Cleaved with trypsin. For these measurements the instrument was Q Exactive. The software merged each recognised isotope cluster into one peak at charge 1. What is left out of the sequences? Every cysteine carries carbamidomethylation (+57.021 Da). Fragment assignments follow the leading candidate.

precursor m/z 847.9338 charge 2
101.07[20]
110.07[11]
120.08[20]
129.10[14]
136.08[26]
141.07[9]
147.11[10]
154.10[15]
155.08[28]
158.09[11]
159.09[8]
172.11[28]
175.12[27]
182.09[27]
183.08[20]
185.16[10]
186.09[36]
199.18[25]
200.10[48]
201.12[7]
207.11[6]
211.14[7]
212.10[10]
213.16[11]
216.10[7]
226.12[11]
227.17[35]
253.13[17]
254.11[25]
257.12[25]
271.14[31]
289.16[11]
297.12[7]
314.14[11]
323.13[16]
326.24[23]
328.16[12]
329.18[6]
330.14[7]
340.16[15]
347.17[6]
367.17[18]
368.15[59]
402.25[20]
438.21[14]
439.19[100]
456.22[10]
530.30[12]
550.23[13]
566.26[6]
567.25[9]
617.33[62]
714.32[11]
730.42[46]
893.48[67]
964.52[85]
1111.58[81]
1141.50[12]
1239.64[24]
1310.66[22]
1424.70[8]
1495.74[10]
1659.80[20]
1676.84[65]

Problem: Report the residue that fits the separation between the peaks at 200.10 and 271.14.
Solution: Peak-to-peak difference 71.04; matches alanine (A), residue mass 71.04.

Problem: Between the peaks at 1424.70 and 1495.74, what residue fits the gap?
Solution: The residue mass of alanine (A) is 71.04, which matches the gap of 71.04.

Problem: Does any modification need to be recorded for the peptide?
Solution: No, none.

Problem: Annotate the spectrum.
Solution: y1 at 175.12, y2 at 289.16, y3 at 402.25, y4 at 530.30, y5 at 617.33, y6 at 730.42, y7 at 893.48, y8 at 964.52, y9 at 1111.58, y10 at 1239.64, y11 at 1310.66, y12 at 1424.70, y13 at 1495.74, b2 at 200.10, b3 at 271.14, b5 at 456.22, y1-NH3 at 158.09, b2-H2O at 182.09, b2-NH3 at 183.08, b3-H2O at 253.13, b3-NH3 at 254.11, b4-H2O at 367.17, b4-NH3 at 368.15, b5-H2O at 438.21, b5-NH3 at 439.19, b6-H2O at 566.26, b6-NH3 at 567.25, b7-NH3 at 714.32, a1 at 101.07, a2 at 172.11, int. AN at 186.09, int. LS at 201.12, int. SQ at 216.10, int. AAN at 257.12, int. NAQ at 314.14, int. AANA at 328.16, int. LSQ at 329.18, int. AQF at 347.17, imm. F at 120.08, imm. Y at 136.08

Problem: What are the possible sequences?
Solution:
1. QAANAQFAYLSQLNR: 0.99

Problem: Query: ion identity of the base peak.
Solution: Identity of m/z 439.19: b5-NH3 - the first 5 residues (QAANA), charge 1+ after loss of ammonia.

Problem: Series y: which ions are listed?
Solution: y1, y2, y3, y4, y5, y6, y7, y8, y9, y10, y11, y12 and y13.

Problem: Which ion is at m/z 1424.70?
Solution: m/z 1424.70 is labelled y12, which refers to the last 12 residues (NAQFAYLSQLNR), charge 1+.